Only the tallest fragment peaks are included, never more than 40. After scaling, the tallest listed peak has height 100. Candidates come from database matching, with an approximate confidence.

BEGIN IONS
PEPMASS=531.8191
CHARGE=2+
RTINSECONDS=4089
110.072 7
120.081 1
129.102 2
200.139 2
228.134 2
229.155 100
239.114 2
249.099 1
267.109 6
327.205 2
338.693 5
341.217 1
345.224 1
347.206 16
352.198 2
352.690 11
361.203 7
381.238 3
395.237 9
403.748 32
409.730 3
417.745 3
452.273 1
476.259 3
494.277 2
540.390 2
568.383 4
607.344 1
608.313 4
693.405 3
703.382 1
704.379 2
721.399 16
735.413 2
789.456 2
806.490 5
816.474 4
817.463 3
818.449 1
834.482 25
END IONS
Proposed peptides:
  HEKVNIIPL (99%)
Mods: none
Formula: C49H83N13O13
Explained intensity: 71%
Bonds covered: 4 of 8
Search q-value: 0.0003
Species: Homo sapiens
Ion assignments: y2 +PL 229.155; b2 +HE 267.109; b5 +KVN 608.313; b6 +I 721.399; b6++ 361.203; b7 +I 834.482; b7++ 417.745; b2-H2O 249.099; b4-H2O 476.259; b6-H2O 703.382; b6-NH3 704.379; b6-H2O++ 352.198; b6-NH3++ 352.690; b7-H2O 816.474; b7-NH3 817.463; a2 239.114; a6 693.405; a7 806.490; internal-NI-CO 200.139; internal-NI 228.134; internal-VNI 327.205; internal-NII 341.217; imm(H) 110.072

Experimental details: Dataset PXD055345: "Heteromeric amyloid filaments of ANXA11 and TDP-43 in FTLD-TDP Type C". This sample is of Homo sapiens origin. Sample conditions: material: prefrontal cortex, sarkosyl-insoluble filament extract; clinical group: FTLD-TDP type C; extract: sarkosyl-insoluble, chymotrypsin digest; fraction: 3. Digestion protease: chymotrypsin. Acquisition details: instrument Q Exactive Plus, fragmentation HCD.